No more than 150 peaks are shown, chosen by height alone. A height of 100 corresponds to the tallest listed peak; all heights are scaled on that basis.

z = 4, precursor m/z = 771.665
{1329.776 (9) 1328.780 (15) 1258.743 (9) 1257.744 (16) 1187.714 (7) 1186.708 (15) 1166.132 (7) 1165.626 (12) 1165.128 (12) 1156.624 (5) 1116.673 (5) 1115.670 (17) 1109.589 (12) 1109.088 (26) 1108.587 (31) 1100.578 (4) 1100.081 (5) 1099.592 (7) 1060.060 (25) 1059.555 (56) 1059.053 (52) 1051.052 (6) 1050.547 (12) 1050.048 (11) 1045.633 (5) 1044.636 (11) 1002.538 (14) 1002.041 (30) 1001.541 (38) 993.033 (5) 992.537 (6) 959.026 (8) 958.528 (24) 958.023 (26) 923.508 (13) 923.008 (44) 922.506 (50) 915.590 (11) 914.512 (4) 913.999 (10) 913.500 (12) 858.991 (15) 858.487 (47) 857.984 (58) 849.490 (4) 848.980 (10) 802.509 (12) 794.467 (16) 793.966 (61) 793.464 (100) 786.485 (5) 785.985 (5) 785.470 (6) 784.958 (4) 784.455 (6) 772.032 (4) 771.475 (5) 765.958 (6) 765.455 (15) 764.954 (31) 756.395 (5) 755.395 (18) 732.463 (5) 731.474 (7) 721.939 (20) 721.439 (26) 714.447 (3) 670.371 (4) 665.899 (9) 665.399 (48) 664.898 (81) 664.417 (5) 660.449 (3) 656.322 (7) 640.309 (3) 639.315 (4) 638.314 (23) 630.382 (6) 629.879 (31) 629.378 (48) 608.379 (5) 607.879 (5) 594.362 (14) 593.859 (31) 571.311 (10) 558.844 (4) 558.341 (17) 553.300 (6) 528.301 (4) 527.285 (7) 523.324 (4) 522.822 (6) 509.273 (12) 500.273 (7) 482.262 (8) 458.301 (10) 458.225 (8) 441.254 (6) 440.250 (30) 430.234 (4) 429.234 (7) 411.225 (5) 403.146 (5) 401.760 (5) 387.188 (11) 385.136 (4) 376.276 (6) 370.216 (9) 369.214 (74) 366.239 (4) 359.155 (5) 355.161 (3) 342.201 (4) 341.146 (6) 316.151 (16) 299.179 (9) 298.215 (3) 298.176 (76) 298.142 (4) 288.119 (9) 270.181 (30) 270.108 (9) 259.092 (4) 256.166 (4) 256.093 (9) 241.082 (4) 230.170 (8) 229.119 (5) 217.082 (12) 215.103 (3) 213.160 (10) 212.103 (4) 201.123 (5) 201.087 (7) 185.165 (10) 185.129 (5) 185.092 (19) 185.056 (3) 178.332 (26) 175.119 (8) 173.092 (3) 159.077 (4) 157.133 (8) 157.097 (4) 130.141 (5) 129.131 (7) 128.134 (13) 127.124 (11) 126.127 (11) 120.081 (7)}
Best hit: [+42.0106]-AAIAASEVLVDSAEEGSLAAAAELAAQK[+229.1629]R [0.99]
Theoretical neutral mass: 3082.6349 Da | Share of listed intensity explained: 91% | Stretches of unproven order: A1-A2, A26-K28
Annotation: 126.127 is tag reporter; 127.124 is tag reporter; 128.134 is tag reporter; 129.131 is tag reporter; 130.141 is tag reporter; 157.097 is a2+; 157.133 is internal-AI-CO; 159.077 is internal-AS; 173.092 is internal-AE-CO; 175.119 is y1+; 185.092 is b2+; 185.129 is internal-AI; 185.165 is internal-VL-CO; 201.087 is internal-AE; 201.123 is internal-SL; 213.160 is internal-VL; 215.103 is internal-VD; 217.082 is internal-SE; 229.119 is internal-EV; 230.170 is intact tag; 241.082 is internal-EE-H2O; 256.166 is internal-AIA; 259.092 is internal-EE; 270.108 is internal-ASE-H2O; 270.181 is a3+; 288.119 is internal-ASE; 298.142 is internal-SEV-H2O; 298.176 is b3+; 299.179 is b3+ 13C; 316.151 is internal-SEV; 342.201 is internal-EVL; 359.155 is internal-AASE; 366.239 is y4++; 369.214 is b4+; 370.216 is b4+ 13C; 387.188 is internal-ASEV; 401.760 is y5++; 403.146 is internal-DSAE; 429.234 is internal-SEVL; 430.234 is internal-SEVL 13C; 440.250 is b5+; 441.254 is b5+ 13C; 458.301 is y6++; 509.273 is b6-H2O+; 522.822 is y7++; 523.324 is y7++ 13C; 527.285 is b6+; 558.341 is y8++; 558.844 is y8++ 13C; 593.859 is y9++; 594.362 is y9++ 13C; 629.378 is y10++; 629.879 is y10++ 13C; 630.382 is y10++ 13C2; 638.314 is b7-H2O+; 639.315 is b7-H2O+ 13C; 656.322 is b7+; 664.898 is y11++; 665.399 is y11++ 13C; 665.899 is y11++ 13C2; 714.447 is y4-NH3+; 721.439 is y12++; 721.939 is y12++ 13C; 731.474 is y4+; 755.395 is b8+; 756.395 is b8+ 13C; 764.954 is y13++; 765.455 is y13++ 13C; 765.958 is y13++ 13C2; 784.455 is y14-H2O++; 784.958 is y14-H2O++ 13C; 793.464 is y14++; 793.966 is y14++ 13C; 794.467 is y14++ 13C2; 802.509 is y5+; 848.980 is y15-H2O++; 857.984 is y15++; 858.487 is y15++ 13C; 858.991 is y15++ 13C2; 913.500 is y16-H2O++; 913.999 is y16-H2O++ 13C; 915.590 is y6+; 922.506 is y16++; 923.008 is y16++ 13C; 923.508 is y16++ 13C2; 958.023 is y17++; 958.528 is y17++ 13C; 959.026 is y17++ 13C2; 992.537 is y18-H2O++; 993.033 is y18-H2O++ 13C; 1001.541 is y18++; 1002.041 is y18++ 13C; 1002.538 is y18++ 13C2; 1044.636 is y7+; 1045.633 is y7+ 13C; 1050.048 is y19-H2O++; 1050.547 is y19-H2O++ 13C; 1051.052 is y19-H2O++ 13C2; 1059.053 is y19++; 1059.555 is y19++ 13C; 1060.060 is y19++ 13C2; 1099.592 is y20-H2O++; 1108.587 is y20++; 1109.088 is y20++ 13C; 1109.589 is y20++ 13C2; 1115.670 is y8+; 1116.673 is y8+ 13C; 1156.624 is y21-NH3++; 1165.128 is y21++; 1165.626 is y21++ 13C; 1166.132 is y21++ 13C2; 1186.708 is y9+; 1187.714 is y9+ 13C; 1257.744 is y10+; 1258.743 is y10+ 13C; 1328.780 is y11+; 1329.776 is y11+ 13C

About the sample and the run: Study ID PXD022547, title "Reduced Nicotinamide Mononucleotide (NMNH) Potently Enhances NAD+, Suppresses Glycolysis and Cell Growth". Sample source (organism): Homo sapiens. Conditions of this sample: material: cultured cells. Digest: trypsin. Mass spectrometer Orbitrap Fusion Lumos, fragmentation HCD.